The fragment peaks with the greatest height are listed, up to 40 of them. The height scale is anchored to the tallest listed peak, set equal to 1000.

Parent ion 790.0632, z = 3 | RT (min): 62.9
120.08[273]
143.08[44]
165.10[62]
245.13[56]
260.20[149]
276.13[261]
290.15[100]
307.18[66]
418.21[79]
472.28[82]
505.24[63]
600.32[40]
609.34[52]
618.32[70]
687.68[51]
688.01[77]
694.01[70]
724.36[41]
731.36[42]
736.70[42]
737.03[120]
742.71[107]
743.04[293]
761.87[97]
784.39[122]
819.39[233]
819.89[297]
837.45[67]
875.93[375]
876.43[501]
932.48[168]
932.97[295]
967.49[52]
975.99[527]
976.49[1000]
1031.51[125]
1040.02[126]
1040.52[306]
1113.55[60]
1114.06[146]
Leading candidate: AAFQSLLDAQ(deam)ADEAVLDHPDLK
Reliability: almost certain
Modifications: deamidation on Q10
Formula: C104H162N26O37
Precursor error: +3.5 ppm
Matched intensity: 86%
Protein's organism: Homo sapiens
Measured neutral mass: 2367.168 Da
Residues the ladder does not order: A9-V15, P19-D20, L21-K22
Matched peaks:
- immonium F, 120.08
- b2+, 143.08
- y2+, 260.20
- int FQ, 276.13
- b3+, 290.15
- b4+, 418.21
- y4+, 472.28
- b5+, 505.24
- b6-H2O+, 600.32
- y5+, 609.34
- b6+, 618.32
- y6+, 724.36
- y20+++, 742.71
- y14++, 761.87
- parent-NH3+++, 784.39
- y15++, 819.39
- y15++ M+1, 819.89
- y7+, 837.45
- y16++, 875.93
- y16++ M+1, 876.43
- y17++, 932.48
- y17++ M+1, 932.97
- y18++, 975.99
- y18++ M+1, 976.49
- y19-NH3++, 1031.51
- y19++, 1040.02
- y19++ M+1, 1040.52
- y20++, 1113.55
- y20++ M+1, 1114.06

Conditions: The sample under study is from Homo sapiens. For digestion, trypsin was used. Spectra were acquired by HCD fragmentation.